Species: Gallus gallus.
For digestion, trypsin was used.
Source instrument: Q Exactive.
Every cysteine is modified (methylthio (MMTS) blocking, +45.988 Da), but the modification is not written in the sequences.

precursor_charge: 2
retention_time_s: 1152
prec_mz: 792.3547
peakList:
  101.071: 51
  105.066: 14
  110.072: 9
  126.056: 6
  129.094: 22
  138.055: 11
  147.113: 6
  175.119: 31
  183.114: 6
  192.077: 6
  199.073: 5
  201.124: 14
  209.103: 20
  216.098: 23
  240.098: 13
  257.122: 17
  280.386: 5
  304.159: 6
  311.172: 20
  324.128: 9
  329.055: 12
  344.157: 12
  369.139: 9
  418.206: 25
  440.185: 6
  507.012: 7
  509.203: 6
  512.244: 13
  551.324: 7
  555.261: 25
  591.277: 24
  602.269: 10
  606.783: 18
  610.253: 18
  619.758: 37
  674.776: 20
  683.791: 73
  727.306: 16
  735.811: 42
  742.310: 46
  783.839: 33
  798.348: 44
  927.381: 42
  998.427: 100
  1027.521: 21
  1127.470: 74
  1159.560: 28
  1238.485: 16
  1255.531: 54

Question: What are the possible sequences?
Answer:
1. ISQQEAENEHNER (99%)

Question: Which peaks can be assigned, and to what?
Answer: 101.071 Q immonium, 110.072 H immonium, 175.119 y1, 183.114 b2-H2O, 201.124 b2, 216.098 int. SQ, 257.122 int. QQ, 304.159 y2, 311.172 b3-H2O, 344.157 int. SQQ, 418.206 y3, 555.261 y4, 619.758 y10-NH3++, 683.791 y11-NH3++, 727.306 y12-NH3++, 735.811 y12++, 783.839 precursor-NH3++, 798.348 y6, 927.381 y7, 998.427 y8, 1127.470 y9, 1238.485 y10-NH3, 1255.531 y10

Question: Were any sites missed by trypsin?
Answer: No missed sites.

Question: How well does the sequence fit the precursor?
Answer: The m/z should be 792.3559 in theory, so the error is -1.5 ppm.